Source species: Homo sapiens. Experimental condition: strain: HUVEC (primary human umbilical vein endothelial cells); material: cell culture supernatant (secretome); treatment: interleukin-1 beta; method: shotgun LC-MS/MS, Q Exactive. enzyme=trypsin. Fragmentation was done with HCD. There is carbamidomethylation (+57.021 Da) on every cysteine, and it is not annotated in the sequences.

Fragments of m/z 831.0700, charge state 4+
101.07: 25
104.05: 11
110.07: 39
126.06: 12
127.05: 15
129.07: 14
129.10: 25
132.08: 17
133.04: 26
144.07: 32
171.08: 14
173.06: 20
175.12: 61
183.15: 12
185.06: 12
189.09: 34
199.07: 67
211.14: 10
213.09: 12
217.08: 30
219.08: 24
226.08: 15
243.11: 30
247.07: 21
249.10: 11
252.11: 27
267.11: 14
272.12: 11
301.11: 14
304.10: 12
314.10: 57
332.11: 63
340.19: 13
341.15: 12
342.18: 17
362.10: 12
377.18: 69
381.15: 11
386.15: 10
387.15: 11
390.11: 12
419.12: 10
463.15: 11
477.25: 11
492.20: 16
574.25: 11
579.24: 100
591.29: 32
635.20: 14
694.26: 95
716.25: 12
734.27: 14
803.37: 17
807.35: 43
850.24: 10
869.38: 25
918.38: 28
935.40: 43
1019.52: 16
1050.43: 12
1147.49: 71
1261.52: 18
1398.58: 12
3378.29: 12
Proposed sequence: DTDMDGVGDQCDNCPLEHNPDQLDSDSDR as its M+1 isotope
Confidence in the match: low
Close rivals: DTDMDGVGDQCDN[Deamidated]CPLEHNPDQLDSDSDR (very low); DTDMDGVGDQ[Deamidated]CDNCPLEHNPDQLDSDSDR (very low)
Fragment assignments, taking the likeliest candidate: 175.12 [y_1]; 377.18 [y_3]; 492.20 [y_4]; 579.24 [y_5]; 694.26 [y_6]; 807.35 [y_7]; 935.40 [y_8]; 1050.43 [y_9]; 1147.49 [y_10]; 574.25 [y_10(2+)]; 1261.52 [y_11]; 1398.58 [y_12]; 869.38 [y_15(2+)]; 217.08 [b_2]; 332.11 [b_3]; 463.15 [b_4]; 635.20 [b_6]; 734.27 [b_7]; 918.38 [y_8-17]; 199.07 [b_2-18]; 314.10 [b_3-18]; 716.25 [b_7-18]; 189.09 [a_2]; 173.06 [DG internal]; 183.15 [PL-28 internal]; 211.14 [PL internal]; 213.09 [PD internal]; 219.08 [DM-28 internal]; 247.07 [DM internal]; 249.10 [EH-18 internal]; 252.11 [HN internal]; 267.11 [EH internal]; 272.12 [DGV internal]; 301.11 [GDQ internal]; 304.10 [MDG internal]; 340.19 [PLE internal]; 341.15 [PDQ internal]; 362.10 [DMD internal]; 381.15 [EHN internal]; 390.11 [CDN internal]; 419.12 [DMDG internal]; 477.25 [PLEH internal]; 591.29 [PLEHN internal]; 101.07 [immonium Q]; 104.05 [immonium M]; 110.07 [immonium H]; 133.04 [immonium C(cam)]